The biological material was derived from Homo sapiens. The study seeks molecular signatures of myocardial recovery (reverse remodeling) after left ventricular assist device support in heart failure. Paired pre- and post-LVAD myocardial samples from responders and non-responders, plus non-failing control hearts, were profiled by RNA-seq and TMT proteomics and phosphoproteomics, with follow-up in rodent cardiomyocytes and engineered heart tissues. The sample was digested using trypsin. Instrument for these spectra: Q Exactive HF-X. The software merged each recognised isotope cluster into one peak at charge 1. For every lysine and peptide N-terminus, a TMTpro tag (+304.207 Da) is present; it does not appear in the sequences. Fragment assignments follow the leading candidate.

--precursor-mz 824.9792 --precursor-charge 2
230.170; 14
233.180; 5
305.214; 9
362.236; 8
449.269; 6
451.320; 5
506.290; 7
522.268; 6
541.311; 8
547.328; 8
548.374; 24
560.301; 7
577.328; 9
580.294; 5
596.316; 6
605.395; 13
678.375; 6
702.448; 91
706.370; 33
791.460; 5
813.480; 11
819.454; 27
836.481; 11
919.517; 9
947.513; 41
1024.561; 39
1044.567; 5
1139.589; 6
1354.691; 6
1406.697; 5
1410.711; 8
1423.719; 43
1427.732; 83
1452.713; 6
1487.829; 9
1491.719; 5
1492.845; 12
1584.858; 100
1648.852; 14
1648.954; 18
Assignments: {"y1": 451.320, "y2": 548.374, "y3": 605.395, "y4": 702.448, "b1": 362.236, "b2": 449.269, "b3": 577.328, "b4": 706.370, "b5": 819.454, "b6": 947.513, "b7": 1044.567, "y5-NH3": 813.480, "b3-NH3": 560.301, "a4": 678.375, "a5": 791.460, "a6": 919.517, "precursor": 1648.954, "whole tag": 305.214}
Suggested sequence: GSQELQPGPK (99%)
Mods: only the fixed ones; Theoretical neutral mass: 1647.9441 Da; Error: -0.2 ppm; Explained intensity: 45%; Backbone bonds with an ion: 9 of 9; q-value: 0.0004